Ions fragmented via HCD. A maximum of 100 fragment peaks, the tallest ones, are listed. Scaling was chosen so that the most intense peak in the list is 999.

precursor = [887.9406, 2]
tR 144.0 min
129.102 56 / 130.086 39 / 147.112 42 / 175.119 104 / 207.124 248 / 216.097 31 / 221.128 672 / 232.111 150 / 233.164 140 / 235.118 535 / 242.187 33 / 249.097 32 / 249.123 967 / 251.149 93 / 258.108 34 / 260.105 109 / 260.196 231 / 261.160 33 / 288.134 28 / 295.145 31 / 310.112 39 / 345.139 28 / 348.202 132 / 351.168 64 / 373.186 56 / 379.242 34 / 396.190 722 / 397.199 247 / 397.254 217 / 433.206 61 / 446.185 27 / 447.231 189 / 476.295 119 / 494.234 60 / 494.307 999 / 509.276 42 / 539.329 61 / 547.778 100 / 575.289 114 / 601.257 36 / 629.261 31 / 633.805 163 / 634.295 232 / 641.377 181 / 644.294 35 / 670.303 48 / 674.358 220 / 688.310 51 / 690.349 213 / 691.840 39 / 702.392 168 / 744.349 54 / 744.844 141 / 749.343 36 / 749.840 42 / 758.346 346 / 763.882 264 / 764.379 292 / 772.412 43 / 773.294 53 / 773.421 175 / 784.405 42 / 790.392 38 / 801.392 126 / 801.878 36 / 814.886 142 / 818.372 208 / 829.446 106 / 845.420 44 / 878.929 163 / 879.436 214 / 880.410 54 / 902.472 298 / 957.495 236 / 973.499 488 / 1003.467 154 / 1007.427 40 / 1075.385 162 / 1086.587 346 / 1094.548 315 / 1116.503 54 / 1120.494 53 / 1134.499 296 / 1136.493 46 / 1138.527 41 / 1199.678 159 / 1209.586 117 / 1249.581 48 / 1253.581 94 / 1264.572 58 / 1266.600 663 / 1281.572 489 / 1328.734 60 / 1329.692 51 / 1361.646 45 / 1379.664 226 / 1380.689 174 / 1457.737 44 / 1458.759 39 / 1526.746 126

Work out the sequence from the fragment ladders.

The uncharged mass of the precursor at m/z 887.9406 (2+) is 1773.867 Da.

y ladder from the C-terminus, baseline water + proton = 19.018:
y1 147.112: +128.094 = K
y2 260.196: +113.084 = L/I
y3 397.254: +137.058 = H
y4 494.307: +97.053 = P
y5 641.377: +147.070 = F
y6 772.412: +131.035 = M
y8 957.495: +185.083 = tentatively A + N, or G + Q, order unknown
y9 1094.548: +137.053 = H
y10 1209.586: +115.038 = D
y11 1266.600: +57.014 = G
y12 1379.664: +113.064 = L/I
y13 1526.746: +147.082 = F
Delta (MH+ - last y): 248.13 = tentatively F + T, order unknown

b-ion ladder, read starting at the N-terminus, from a single proton (1.007):
b2 249.123: +248.116 = tentatively F + T, order unknown
b3 396.190: +147.067 = F
b4 509.276: +113.086 = L/I
b ion 818.372: +309.096 = a gap that this step does not resolve
b ion 1003.467: +185.095 = tentatively A + N, or G + Q, order unknown
b ion 1134.499: +131.032 = M
b ion 1281.572: +147.073 = F

What the steps support is [248.116]FLGDH[185.095]MFPHLK; they leave the rest open. L is written for L/I.

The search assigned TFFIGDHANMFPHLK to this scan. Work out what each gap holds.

TF weighs 248.116, for the gap of 248.116.
AN weighs 185.080, for the gap of 185.095.
Total: 1773.866 Da calculated, 1773.867 Da from the precursor.

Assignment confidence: 99%
Ion assignments: 147.112 [y1] | 260.196 [y2] | 397.254 [y3] | 494.307 [y4] | 641.377 [y5] | 772.412 [y6] | 957.495 [y8] | 1094.548 [y9] | 547.778 [y9(2+)] | 1209.586 [y10] | 1266.600 [y11] | 633.805 [y11(2+)] | 1379.664 [y12] | 690.349 [y12(2+)] | 1526.746 [y13] | 763.882 [y13(2+)] | 249.123 [b2] | 396.190 [b3] | 509.276 [b4] | 818.372 [b7] | 1003.467 [b9] | 1134.499 [b10] | 1281.572 [b11] | 758.346 [b13(2+)] | 814.886 [b14(2+)] | 129.102 [y1-H2O] | 130.086 [y1-NH3] | 242.187 [y2-H2O] | 379.242 [y3-H2O] | 476.295 [y4-H2O] | 1249.581 [y11-NH3] | 1116.503 [b10-H2O] | 749.343 [b13-H2O(2+)] | 749.840 [b13-NH3(2+)] | 221.128 [a2] | 1253.581 [a11] | 878.929 [precursor-H2O(2+)] | 879.436 [precursor-NH3(2+)] | 207.124 [PH-CO internal] | 233.164 [FI-CO internal] | 235.118 [PH internal] | 251.149 [HL internal] | 261.160 [FI internal] | 295.145 [FF internal] | 310.112 [GDH internal] | 348.202 [PHL internal] | 433.206 [FIGD internal] | 764.379 [y13(2+)+i]